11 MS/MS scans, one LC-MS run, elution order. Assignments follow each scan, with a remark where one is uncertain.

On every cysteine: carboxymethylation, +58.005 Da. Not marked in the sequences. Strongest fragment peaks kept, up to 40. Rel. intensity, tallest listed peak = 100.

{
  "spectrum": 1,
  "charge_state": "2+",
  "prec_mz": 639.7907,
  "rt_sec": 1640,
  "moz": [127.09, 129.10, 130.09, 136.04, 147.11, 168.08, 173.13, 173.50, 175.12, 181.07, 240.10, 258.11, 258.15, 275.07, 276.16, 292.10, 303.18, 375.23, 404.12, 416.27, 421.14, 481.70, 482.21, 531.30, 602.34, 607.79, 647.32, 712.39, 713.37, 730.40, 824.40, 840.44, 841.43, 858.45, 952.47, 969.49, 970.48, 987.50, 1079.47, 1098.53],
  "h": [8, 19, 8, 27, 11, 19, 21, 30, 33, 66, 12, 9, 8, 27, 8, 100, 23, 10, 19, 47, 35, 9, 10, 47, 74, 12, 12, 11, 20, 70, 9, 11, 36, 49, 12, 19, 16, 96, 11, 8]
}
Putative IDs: {"M(diox)QEQQADLQR": 0.90}
Modified residues: dioxidation on M1
Share of listed intensity explained: 74%
Order not fixed by the main ion series: M1-Q2
What each peak is: 175.12 y(1), 303.18 y(2), 416.27 y(3), 531.30 y(4), 602.34 y(5), 730.40 y(6), 858.45 y(7), 987.50 y(8), 292.10 b(2), 421.14 b(3), 712.39 y(6)-H2O, 713.37 y(6)-NH3, 840.44 y(7)-H2O, 841.43 y(7)-NH3, 969.49 y(8)-H2O, 970.48 y(8)-NH3, 1098.53 y(9)-NH3, 275.07 b(2)-NH3, 404.12 b(3)-NH3, 136.04 a(1), 240.10 QE-H2O internal, 258.11 QE internal

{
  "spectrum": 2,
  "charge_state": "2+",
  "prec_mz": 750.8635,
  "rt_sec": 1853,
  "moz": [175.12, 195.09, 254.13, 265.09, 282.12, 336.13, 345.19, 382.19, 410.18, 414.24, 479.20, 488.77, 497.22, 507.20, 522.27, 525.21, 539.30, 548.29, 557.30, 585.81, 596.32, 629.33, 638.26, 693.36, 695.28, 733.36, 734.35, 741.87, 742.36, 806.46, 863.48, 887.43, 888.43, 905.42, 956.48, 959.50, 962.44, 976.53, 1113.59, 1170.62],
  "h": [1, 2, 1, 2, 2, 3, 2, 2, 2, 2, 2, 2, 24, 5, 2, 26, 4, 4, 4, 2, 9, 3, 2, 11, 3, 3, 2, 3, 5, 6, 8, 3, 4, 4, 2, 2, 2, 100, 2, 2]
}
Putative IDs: {"DGASGHP(ox)GPIGPP(ox)GPR": 0.50, "DGASGHP(ox)GPIGPPGP(ox)R": 0.25, "something unlisted": 0.25}
Same sequence; the site is what is uncertain.
What each peak is under the best match: 175.12 y(1), 539.30 y(5), 596.32 y(6), 806.46 y(8), 863.48 y(9), 976.53 y(10), 488.77 y(10)++, 1113.59 y(11), 557.30 y(11)++, 1170.62 y(12), 585.81 y(12)++, 629.33 y(13)++, 693.36 y(15)++, 525.21 b(6), 638.26 b(7), 695.28 b(8), 905.42 b(10), 962.44 b(11), 522.27 y(5)-NH3, 959.50 y(10)-NH3, 507.20 b(6)-H2O, 497.22 a(6), 741.87 precursor-H2O++, 742.36 precursor-NH3++, 195.09 GH internal, 282.12 SGH internal

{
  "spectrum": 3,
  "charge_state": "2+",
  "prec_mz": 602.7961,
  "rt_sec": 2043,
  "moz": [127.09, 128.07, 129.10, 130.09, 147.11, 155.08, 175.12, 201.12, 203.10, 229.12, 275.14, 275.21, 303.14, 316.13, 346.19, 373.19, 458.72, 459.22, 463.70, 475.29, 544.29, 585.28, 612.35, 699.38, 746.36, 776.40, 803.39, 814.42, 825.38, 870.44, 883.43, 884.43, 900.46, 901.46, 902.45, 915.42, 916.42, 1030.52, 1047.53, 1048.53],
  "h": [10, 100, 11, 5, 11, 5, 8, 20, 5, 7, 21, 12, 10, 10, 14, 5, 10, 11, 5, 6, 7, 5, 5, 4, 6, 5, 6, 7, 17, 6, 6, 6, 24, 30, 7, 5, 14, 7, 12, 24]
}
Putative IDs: {"DLAEDAPW(diox)KK": 0.35, "something unlisted": 0.65}
What each peak is: 147.11 y(1), 275.21 y(2), 776.40 y(6), 229.12 b(2), 129.10 y(1)-H2O, 130.09 y(1)-NH3, 201.12 a(2)

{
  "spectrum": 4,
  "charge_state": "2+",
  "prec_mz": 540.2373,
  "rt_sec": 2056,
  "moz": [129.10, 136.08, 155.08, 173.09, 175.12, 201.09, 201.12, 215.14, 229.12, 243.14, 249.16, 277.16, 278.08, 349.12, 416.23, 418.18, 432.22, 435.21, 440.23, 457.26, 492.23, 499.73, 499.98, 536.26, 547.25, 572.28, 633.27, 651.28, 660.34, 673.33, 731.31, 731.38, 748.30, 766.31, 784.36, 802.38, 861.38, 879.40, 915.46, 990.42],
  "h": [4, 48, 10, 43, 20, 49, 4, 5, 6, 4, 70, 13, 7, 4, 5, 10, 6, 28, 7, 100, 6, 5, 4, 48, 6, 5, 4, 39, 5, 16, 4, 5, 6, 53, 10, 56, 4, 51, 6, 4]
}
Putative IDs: {"AELDDTPM(diox)R": 0.85, "something unlisted": 0.15}
Modified residues: dioxidation on M8
Share of listed intensity explained: 49%
Order not fixed by the main ion series: A1-E2, P7-M8
What each peak is: 175.12 y(1), 435.21 y(3), 536.26 y(4), 651.28 y(5), 766.31 y(6), 879.40 y(7), 201.09 b(2), 418.18 y(3)-NH3, 633.27 y(5)-H2O, 748.30 y(6)-H2O, 861.38 y(7)-H2O, 990.42 y(8)-H2O, 173.09 a(2), 201.12 LD-CO internal, 215.14 EL-CO internal, 229.12 LD internal, 243.14 EL internal

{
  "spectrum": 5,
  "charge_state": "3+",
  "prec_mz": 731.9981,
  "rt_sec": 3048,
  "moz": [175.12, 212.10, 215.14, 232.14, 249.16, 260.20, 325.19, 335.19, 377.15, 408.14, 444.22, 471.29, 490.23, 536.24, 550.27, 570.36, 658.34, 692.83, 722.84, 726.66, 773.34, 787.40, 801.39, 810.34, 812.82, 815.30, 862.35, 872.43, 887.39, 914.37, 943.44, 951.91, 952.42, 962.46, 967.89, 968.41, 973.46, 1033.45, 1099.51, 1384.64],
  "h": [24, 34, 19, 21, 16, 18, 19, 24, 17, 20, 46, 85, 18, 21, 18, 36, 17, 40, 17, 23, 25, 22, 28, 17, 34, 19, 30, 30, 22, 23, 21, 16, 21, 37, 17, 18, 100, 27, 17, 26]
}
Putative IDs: {"KYEDICPSTHNM(diox)DVPNIK": 0.85, "something unlisted": 0.15}
Modified residues: dioxidation on M12
Share of listed intensity explained: 54%
Order not fixed by the main ion series: P7-T9, N11-D13, P15-N16, I17-K18
What each peak is: 260.20 y(2), 471.29 y(4), 570.36 y(5), 962.46 y(8), 1099.51 y(9), 550.27 y(9)++, 1384.64 y(12), 692.83 y(12)++, 773.34 y(13)++, 887.39 y(15)++, 951.91 y(16)++, 1033.45 y(17)++, 536.24 b(4), 810.34 b(6), 812.82 b(13)++, 862.35 b(14)++, 967.89 b(16)++, 212.10 PN internal, 325.19 PNI internal, 408.14 YED internal, 952.42 y(16)++ M+1

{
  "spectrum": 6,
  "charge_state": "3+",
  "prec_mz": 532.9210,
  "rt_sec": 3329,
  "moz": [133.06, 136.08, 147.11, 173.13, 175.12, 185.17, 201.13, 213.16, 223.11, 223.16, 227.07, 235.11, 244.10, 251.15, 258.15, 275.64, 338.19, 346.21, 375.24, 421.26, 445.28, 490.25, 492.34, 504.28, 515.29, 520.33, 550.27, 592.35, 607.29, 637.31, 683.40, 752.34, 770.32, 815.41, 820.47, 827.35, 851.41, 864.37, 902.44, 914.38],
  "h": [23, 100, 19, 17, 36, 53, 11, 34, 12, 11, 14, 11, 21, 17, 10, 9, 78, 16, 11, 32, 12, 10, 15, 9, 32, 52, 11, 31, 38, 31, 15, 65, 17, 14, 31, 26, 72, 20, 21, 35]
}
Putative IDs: {"HIGLVYSGM(diox)GPDYR": 0.90}
Modified residues: dioxidation on M9
Share of listed intensity explained: 53%
Order not fixed by the main ion series: H1-I2, G3-L4, P11-D12
What each peak is: 175.12 y(1), 338.19 y(2), 550.27 y(4), 275.64 y(4)++, 607.29 y(5), 770.32 y(6), 827.35 y(7), 914.38 y(8), 251.15 b(2), 421.26 b(4), 520.33 b(5), 683.40 b(6), 223.16 a(2), 492.34 a(5), 185.17 LV-CO internal, 213.16 LV internal, 136.08 imm(Y)

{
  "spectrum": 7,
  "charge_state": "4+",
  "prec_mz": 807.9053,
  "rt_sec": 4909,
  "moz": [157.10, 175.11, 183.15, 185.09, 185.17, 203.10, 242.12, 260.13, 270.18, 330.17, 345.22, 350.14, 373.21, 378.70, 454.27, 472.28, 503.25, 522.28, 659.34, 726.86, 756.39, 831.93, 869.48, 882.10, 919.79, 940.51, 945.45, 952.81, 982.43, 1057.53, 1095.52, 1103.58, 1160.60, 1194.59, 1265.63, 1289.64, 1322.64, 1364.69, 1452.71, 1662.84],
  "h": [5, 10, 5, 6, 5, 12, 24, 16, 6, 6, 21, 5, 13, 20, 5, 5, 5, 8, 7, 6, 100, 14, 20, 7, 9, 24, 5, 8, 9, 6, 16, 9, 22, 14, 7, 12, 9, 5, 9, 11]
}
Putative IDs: {"TTGIVLDSGDGVTHNVPIYEGYALPHAIM(diox)R": 0.85, "something unlisted": 0.15}
Modified residues: dioxidation on M29
Share of listed intensity explained: 87%
Order not fixed by the main ion series: D7-V12, T13-V16, P17-I18, A27-R30
What each peak is: 522.28 y(4), 659.34 y(5), 330.17 y(5)++, 756.39 y(6), 378.70 y(6)++, 869.48 y(7), 940.51 y(8), 1103.58 y(9), 1160.60 y(10), 1289.64 y(11), 1452.71 y(12), 726.86 y(12)++, 1662.84 y(14), 831.93 y(14)++, 1057.53 y(18)++, 1322.64 y(24)++, 882.10 y(24)+++, 919.79 y(25)+++, 952.81 y(26)+++, 203.10 b(2), 260.13 b(3), 373.21 b(4), 472.28 b(5), 185.09 b(2)-H2O, 242.12 b(3)-H2O, 454.27 b(5)-H2O, 175.11 a(2), 345.22 a(4), 157.10 GV internal, 270.18 GIV internal, 350.14 YEG internal, 503.25 PIYE internal

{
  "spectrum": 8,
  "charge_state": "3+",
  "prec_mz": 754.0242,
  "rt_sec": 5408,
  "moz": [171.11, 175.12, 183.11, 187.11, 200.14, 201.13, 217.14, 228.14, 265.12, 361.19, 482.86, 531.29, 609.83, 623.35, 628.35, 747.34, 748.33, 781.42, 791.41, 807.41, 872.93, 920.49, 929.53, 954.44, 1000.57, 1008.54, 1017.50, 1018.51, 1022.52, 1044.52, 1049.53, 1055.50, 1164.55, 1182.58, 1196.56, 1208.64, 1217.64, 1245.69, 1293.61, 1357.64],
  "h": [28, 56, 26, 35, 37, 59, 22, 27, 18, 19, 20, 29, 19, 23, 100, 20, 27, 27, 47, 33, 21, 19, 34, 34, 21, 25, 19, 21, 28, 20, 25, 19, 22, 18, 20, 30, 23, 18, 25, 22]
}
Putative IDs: not identified

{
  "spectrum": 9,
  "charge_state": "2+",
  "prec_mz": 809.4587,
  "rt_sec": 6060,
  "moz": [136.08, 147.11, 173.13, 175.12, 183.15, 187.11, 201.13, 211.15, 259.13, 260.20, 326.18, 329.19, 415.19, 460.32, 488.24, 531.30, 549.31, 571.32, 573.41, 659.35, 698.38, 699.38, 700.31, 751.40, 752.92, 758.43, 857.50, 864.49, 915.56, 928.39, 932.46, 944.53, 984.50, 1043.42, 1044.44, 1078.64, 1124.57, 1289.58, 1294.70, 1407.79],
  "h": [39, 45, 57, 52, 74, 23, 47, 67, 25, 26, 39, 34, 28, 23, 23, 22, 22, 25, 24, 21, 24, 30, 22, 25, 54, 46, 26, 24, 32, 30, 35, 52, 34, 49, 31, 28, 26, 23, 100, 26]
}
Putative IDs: {"IPIDTYNN(deam)ILTVLK": 0.55, "IPIDTYN(deam)NILTVLK": 0.40}
Same sequence; the site is what is uncertain.
What each peak is under the best match: 147.11 y(1), 260.20 y(2), 460.32 y(4), 573.41 y(5), 915.56 y(8), 1294.70 y(11), 1407.79 y(12), 752.92 y(13)++, 211.15 b(2), 531.30 y(9)-NH3++, 183.15 a(2), 326.18 PID internal, 136.08 imm(Y)

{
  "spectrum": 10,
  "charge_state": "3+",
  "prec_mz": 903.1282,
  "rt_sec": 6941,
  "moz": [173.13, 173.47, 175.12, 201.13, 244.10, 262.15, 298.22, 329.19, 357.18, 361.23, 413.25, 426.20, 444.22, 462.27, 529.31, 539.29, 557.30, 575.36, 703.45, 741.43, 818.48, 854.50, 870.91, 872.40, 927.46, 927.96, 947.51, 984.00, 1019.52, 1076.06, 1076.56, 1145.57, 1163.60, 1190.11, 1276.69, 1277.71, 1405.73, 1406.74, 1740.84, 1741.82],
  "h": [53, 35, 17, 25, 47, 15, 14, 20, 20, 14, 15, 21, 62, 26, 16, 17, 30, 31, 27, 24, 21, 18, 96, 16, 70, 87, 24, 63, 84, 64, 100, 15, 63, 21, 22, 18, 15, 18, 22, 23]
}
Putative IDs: {"SLQDIIAILGM(diox)DELSEEDKLTVSR": 0.85, "something unlisted": 0.15}
Modified residues: dioxidation on M11
Share of listed intensity explained: 91%
Order not fixed by the main ion series: S1-L2, G10-D12
What each peak is: 175.12 y(1), 262.15 y(2), 361.23 y(3), 462.27 y(4), 575.36 y(5), 703.45 y(6), 818.48 y(7), 947.51 y(8), 1076.56 y(9), 1163.60 y(10), 1276.69 y(11), 1405.73 y(12), 870.91 y(15)++, 927.46 y(16)++, 984.00 y(17)++, 1019.52 y(18)++, 1076.06 y(19)++, 1190.11 y(21)++, 201.13 b(2), 329.19 b(3), 444.22 b(4), 557.30 b(5), 741.43 b(7), 854.50 b(8), 426.20 b(4)-H2O, 539.29 b(5)-H2O, 173.13 a(2), 529.31 a(5), 244.10 QD internal, 298.22 IIA internal, 357.18 LQD internal, 413.25 DIIA internal, 927.96 y(16)++ M+1, 1406.74 y(12) M+1

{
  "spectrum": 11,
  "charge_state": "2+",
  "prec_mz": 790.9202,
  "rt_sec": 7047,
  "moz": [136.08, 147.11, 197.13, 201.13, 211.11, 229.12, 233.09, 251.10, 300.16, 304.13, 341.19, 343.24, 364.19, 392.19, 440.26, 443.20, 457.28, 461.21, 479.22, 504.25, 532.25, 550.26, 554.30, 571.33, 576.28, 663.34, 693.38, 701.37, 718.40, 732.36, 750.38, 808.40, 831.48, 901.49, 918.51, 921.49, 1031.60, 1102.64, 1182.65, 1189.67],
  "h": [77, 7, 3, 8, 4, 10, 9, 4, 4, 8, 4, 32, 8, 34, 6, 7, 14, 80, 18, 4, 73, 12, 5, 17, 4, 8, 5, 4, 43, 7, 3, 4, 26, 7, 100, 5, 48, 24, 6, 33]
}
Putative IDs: {"(fo)-SLYSAISLFNNPVK": 0.90}
Modified residues: formylation on the N-terminus
Share of listed intensity explained: 93%
Order not fixed by the main ion series: S1-L2, P12-V13
What each peak is: 147.11 y(1), 343.24 y(3), 457.28 y(4), 571.33 y(5), 718.40 y(6), 831.48 y(7), 918.51 y(8), 1031.60 y(9), 1102.64 y(10), 1189.67 y(11), 229.12 b(2), 392.19 b(3), 479.22 b(4), 550.26 b(5), 663.34 b(6), 750.38 b(7), 440.26 y(4)-NH3, 554.30 y(5)-NH3, 701.37 y(6)-NH3, 901.49 y(8)-NH3, 211.11 b(2)-H2O, 461.21 b(4)-H2O, 532.25 b(5)-H2O, 732.36 b(7)-H2O, 201.13 a(2), 364.19 a(3), 197.13 PV internal, 233.09 YS-H2O internal, 251.10 YS internal, 136.08 imm(Y)

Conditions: The biological material was derived from Sus scrofa. The sample was digested using trypsin. Spectrometer: Orbitrap Fusion.